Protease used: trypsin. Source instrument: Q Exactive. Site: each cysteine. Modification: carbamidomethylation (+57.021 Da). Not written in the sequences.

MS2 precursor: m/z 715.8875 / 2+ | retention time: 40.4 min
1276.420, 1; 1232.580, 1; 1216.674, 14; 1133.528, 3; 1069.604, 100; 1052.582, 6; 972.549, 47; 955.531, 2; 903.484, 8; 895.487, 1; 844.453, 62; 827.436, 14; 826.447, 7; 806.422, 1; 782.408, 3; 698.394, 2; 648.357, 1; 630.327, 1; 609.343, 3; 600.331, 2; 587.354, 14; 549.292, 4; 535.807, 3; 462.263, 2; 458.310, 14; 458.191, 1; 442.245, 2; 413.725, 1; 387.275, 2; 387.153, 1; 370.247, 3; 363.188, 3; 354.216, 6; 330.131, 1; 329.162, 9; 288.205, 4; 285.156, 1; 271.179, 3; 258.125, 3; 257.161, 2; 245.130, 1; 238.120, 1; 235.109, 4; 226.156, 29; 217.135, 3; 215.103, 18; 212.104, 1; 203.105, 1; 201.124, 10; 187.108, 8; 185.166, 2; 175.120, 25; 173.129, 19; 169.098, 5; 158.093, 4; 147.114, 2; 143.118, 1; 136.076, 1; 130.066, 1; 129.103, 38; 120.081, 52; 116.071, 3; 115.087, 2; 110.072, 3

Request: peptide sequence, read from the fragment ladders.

A precursor at m/z 715.8875 with charge 2+ means a neutral mass of 1429.760 Da.

The y series goes from the C-terminus, and its starting value is water plus a proton (19.018):
y1 175.120: +156.102 = R
y2 288.205: +113.085 = L/I
y3 387.275: +99.070 = V
y4 458.310: +71.035 = A
y5 587.354: +129.044 = E
y7 844.453: +257.099 = perhaps A + W, or C(+57.02) + P, or E + Q (order unknown)
y8 972.549: +128.096 = K
y9 1069.604: +97.055 = P
y10 1216.674: +147.070 = F
Last y ion to whole peptide (MH+): 214.09 = perhaps D + V (order unknown)

So far the sequence reads <214.09>FPK<257.099>EAVLR, with masses in place of the unread parts. Any L could be I.

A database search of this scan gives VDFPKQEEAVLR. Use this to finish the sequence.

VD accounts for the 214.09 gap (calc. 214.095).
QE accounts for the 257.099 gap (calc. 257.101).
The whole peptide comes to 1429.757 Da, against 1429.760 measured.

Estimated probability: 0.99
Peak assignments: immonium F at 120.081, y1-NH3 at 158.093, y1 at 175.120, a2 at 187.108, b2 at 215.103, int FP-CO at 217.135, int PK at 226.156, int FP at 245.130, int KQ at 257.161, y2-NH3 at 271.179, y2 at 288.205, int EEA at 330.131, int PKQ at 354.216, y3-NH3 at 370.247, int QEE at 387.153, y3 at 387.275, y7-H2O++ at 413.725, int QEEA at 458.191, y4 at 458.310, y5 at 587.354, y10-NH3++ at 600.331, y7-H2O at 826.447, y7-NH3 at 827.436, y7 at 844.453, y8-NH3 at 955.531, y8 at 972.549, y9-NH3 at 1052.582, y9 at 1069.604, y10 at 1216.674
Further peaks fit a co-eluting peptide: SLVDDPSAVSVSEK (2+), giving y1 at 147.114, b2 at 201.124, y3 at 363.188, y5 at 549.292, y6 at 648.357, y9 at 903.484